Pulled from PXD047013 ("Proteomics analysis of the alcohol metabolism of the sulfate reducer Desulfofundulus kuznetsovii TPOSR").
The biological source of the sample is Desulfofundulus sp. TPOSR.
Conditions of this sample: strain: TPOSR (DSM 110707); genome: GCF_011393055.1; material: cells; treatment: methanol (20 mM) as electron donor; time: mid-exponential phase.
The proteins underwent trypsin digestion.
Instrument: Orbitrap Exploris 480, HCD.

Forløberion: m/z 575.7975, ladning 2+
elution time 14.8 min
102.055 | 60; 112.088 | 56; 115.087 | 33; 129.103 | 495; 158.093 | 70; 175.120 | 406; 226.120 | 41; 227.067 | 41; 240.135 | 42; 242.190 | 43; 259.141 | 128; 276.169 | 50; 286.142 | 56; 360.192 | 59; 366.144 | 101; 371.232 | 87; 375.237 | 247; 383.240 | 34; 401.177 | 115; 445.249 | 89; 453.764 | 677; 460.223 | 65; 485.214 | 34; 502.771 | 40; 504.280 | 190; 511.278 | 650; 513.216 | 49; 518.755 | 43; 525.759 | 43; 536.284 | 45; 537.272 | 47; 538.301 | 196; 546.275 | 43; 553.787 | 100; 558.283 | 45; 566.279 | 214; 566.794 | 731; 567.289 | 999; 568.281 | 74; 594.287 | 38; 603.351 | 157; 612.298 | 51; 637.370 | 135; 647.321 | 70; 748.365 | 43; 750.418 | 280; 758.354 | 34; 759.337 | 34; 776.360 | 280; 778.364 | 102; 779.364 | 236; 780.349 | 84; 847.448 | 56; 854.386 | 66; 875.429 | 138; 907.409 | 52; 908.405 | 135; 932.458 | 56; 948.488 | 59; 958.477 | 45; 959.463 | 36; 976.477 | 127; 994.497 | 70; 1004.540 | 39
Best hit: EDRFVEVTR, 0.99
Modified residues: none
Molecular formula: C49H79N15O17
Calculated mass: 1149.5778 Da
Bonds covered: 8 of 8
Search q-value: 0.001
Protein: Heterodisulfide reductase subunit A (SAMN02745219_00975, A0A1M6DMM5)
Neutral mass: 1149.580 Da
Cleavage: one end was not made by the enzyme
Explained peaks:
a1 102.055
imm. R-NH3 112.088
y1-NH3 158.093
y1 175.120
b2-H2O 227.067
y2-NH3 259.141
y2 276.169
y3 375.237
b3 401.177
y7-NH3^2 445.249
y7^2 453.764
y4 504.280
y8^2 511.278
precursor-H2O^2 566.794
precursor-NH3^2 567.289
y5 603.351
b5 647.321
a6 748.365
y6 750.418
b6-H2O 758.354
b6-NH3 759.337
b6 776.360
b7 875.429
a8 948.488
b8-H2O 958.477
b8 976.477